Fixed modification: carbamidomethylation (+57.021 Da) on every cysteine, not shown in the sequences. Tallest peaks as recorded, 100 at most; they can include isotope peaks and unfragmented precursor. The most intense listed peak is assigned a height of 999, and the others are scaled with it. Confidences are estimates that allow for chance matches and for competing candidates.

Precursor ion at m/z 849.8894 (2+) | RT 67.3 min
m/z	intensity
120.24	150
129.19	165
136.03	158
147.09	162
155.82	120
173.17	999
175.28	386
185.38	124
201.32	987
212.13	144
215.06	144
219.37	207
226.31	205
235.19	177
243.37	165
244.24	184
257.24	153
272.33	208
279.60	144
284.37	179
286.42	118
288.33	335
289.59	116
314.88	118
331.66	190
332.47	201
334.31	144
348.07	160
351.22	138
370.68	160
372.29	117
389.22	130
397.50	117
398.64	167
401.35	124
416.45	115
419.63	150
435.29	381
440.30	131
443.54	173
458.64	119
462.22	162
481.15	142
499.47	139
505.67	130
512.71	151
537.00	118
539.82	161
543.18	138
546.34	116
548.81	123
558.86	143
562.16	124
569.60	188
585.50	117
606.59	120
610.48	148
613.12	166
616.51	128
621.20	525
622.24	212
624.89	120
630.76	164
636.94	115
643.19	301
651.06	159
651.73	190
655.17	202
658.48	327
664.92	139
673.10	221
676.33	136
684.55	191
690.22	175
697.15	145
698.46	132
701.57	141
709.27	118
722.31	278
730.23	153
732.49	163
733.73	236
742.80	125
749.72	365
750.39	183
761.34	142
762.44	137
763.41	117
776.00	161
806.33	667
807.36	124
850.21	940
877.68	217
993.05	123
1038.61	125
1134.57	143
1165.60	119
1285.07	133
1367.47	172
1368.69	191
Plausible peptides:
1. SIMSDQCAGQWFLR, probability 0.99
Modified residues: only the fixed ones | Elemental formula: C73H111N21O22S2 | Theoretical neutral mass: 1697.7654 Da | Cleavages seen: 9 of 13 | Organism: Mus musculus
Matched peaks:
- 120.24: imm(F)
- 173.17: a2
- 175.28: y1
- 201.32: b2
- 288.33: y2
- 332.47: b3
- 401.35: b4-18
- 435.29: y3
- 621.20: y4
- 622.24: y4 isotope
- 684.55: y11(2+)
- 732.49: y5-17
- 749.72: y5
- 806.33: y6 or y13(2+)
- 877.68: y7
- 1165.60: y9

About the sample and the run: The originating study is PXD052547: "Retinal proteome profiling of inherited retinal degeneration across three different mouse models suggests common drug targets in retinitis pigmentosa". Organism(s): Mus musculus. Sample details: material: retina; genotype: RhoP23H/WT heterozygous; health: retinitis pigmentosa model (autosomal dominant). Proteins were digested with trypsin. Fragment spectra were generated by HCD and measured on Orbitrap Fusion Lumos. The fragment scans are low resolution (about ±0.5 m/z).